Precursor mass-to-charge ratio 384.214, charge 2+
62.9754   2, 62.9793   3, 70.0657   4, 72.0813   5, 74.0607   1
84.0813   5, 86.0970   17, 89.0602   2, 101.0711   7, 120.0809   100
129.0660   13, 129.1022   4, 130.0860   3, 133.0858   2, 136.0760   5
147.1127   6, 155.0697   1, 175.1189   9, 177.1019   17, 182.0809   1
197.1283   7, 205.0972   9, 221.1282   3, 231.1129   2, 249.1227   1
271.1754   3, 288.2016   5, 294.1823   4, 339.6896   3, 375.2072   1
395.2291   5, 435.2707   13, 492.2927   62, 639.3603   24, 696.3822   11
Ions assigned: 86.10 [immonium L/I], 101.07 [a2+], 120.08 [immonium F], 129.07 [b2+], 175.12 [y1+], 177.10 [int(GF-CO)], 205.10 [int(GF)], 271.18 [y2-NH3+], 288.20 [y2+], 375.21 [prec-H2O++], 435.27 [y3+], 492.29 [y4+], 639.36 [y5+], 696.38 [y6+]
Candidates: {"AGFGFLR": 0.99}
Modified residues: none | Chemical formula: C37H54N10O8 | Monoisotopic mass: 766.4126 Da | Explained intensity: 80% | Bond coverage: 6 of 6 | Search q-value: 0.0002 | Measured neutral mass: 766.413 Da | Residues whose order the peaks leave open: none

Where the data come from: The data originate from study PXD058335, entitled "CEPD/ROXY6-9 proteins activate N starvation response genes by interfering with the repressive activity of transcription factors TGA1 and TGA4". Organism: Arabidopsis thaliana. The sample: strain: Col-0; material: root; treatment: biotin 150 µM, 1 h; extract: streptavidin pull-down of biotinylated proteins. The protease used was trypsin. Source instrument: Q Exactive HF. Processing: isotope clusters collapsed and converted to charge 1; other peaks left as measured.